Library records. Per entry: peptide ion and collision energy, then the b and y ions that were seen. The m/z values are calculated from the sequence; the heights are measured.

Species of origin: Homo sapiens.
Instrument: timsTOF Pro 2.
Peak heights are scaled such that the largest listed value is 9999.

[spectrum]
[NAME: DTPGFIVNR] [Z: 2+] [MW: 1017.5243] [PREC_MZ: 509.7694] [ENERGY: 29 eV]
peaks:
> m/z: 802.457 Int.: 9999 y7
> m/z: 705.404 Int.: 9398 y6
> m/z: 501.314 Int.: 9140 y4
> m/z: 217.082 Int.: 6611 b2
> m/z: 289.162 Int.: 5751 y2
> m/z: 388.230 Int.: 5151 y3
> m/z: 648.383 Int.: 3562 y5

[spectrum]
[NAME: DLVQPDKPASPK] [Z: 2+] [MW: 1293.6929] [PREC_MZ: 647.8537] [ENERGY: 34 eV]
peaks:
> m/z: 499.287 Int.: 9999 y5
> m/z: 1051.542 Int.: 8510 b10
> m/z: 839.462 Int.: 7768 y8
> m/z: 668.325 Int.: 6362 b6
> m/z: 967.521 Int.: 3471 y9
> m/z: 627.382 Int.: 2148 y6

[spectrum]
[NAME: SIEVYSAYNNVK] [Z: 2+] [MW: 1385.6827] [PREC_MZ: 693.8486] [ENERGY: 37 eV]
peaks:
> m/z: 708.367 Int.: 9999 y6
> m/z: 637.330 Int.: 6406 y5
> m/z: 429.234 Int.: 6249 b4
> m/z: 474.267 Int.: 5571 y4
> m/z: 795.400 Int.: 4636 y7
> m/z: 958.463 Int.: 4531 y8
> m/z: 1057.531 Int.: 4531 y9
> m/z: 679.330 Int.: 3906 b6
> m/z: 1186.574 Int.: 3176 y10
> m/z: 1141.516 Int.: 3125 b10
> m/z: 330.166 Int.: 1979 b3

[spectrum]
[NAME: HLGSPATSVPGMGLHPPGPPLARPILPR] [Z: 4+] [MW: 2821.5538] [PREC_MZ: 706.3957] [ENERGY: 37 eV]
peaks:
> m/z: 690.927 Int.: 9999 y13++
> m/z: 272.172 Int.: 6508 y2
> m/z: 844.510 Int.: 6303 y16++
> m/z: 850.442 Int.: 5624 b9
> m/z: 395.204 Int.: 5590 b4
> m/z: 1036.601 Int.: 5253 y20++
> m/z: 642.401 Int.: 4609 y12++
> m/z: 596.793 Int.: 4575 b13++
> m/z: 938.541 Int.: 4543 y18++
> m/z: 1166.160 Int.: 4509 y23++
> m/z: 721.864 Int.: 4338 b15++
> m/z: 987.067 Int.: 4067 y19++
> m/z: 593.875 Int.: 3830 y11++
> m/z: 251.150 Int.: 3693 b2
> m/z: 595.393 Int.: 3525 y5
> m/z: 759.457 Int.: 3220 y14++
> m/z: 751.373 Int.: 2746 b8
> m/z: 1442.721 Int.: 2610 b15
> m/z: 1135.556 Int.: 2541 b12
> m/z: 664.341 Int.: 2507 b7
> m/z: 1080.117 Int.: 2507 y21++
> m/z: 1305.662 Int.: 2169 b14
> m/z: 1192.578 Int.: 1457 b13

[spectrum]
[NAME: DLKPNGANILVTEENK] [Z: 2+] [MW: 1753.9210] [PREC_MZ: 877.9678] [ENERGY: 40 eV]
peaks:
> m/z: 945.525 Int.: 9999 y8
> m/z: 1398.722 Int.: 6586 y13
> m/z: 1059.568 Int.: 6357 y9
> m/z: 519.241 Int.: 5893 y4
> m/z: 832.441 Int.: 3877 y7
> m/z: 1639.901 Int.: 698 y15